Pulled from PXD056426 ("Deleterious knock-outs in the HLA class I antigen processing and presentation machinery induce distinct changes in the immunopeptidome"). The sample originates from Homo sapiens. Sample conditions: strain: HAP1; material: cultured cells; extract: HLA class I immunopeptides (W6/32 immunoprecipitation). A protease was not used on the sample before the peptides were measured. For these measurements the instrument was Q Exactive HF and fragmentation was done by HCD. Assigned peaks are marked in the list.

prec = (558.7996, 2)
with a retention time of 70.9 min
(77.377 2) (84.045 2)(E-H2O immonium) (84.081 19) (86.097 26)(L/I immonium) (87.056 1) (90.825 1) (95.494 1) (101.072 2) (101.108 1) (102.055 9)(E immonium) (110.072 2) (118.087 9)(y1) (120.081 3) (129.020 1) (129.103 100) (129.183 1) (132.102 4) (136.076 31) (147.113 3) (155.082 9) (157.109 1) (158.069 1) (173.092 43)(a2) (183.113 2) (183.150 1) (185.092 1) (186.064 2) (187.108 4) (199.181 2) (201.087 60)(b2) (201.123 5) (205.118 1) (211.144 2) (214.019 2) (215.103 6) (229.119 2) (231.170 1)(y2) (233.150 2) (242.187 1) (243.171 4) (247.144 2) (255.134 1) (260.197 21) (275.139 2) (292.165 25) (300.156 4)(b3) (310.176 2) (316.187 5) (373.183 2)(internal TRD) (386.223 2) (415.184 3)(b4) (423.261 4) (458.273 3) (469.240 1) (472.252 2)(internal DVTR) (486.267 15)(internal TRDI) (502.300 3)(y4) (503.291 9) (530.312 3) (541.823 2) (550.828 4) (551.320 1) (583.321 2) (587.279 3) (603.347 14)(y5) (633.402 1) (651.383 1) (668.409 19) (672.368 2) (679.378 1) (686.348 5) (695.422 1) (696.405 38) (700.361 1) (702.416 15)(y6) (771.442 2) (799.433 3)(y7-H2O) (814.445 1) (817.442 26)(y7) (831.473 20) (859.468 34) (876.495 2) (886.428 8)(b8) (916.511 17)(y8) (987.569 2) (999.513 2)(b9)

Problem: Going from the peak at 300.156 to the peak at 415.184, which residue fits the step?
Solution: The step is 115.028; aspartate (D) has residue mass 115.027 and matches it.

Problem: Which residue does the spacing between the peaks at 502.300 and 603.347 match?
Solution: Delta = 101.047; match: threonine (T) (residue mass 101.048).

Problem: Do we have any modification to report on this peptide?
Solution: No, there is none to report.

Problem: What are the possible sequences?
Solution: AEVDVTRDIV
Confidence: 99%

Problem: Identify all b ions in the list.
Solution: b2, b3, b4, b8 and b9.

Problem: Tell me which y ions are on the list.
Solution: y1, y2, y4, y5, y6, y7 and y8.

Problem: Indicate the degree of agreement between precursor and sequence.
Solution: We calculate m/z 558.7984, so the error is +2.1 ppm.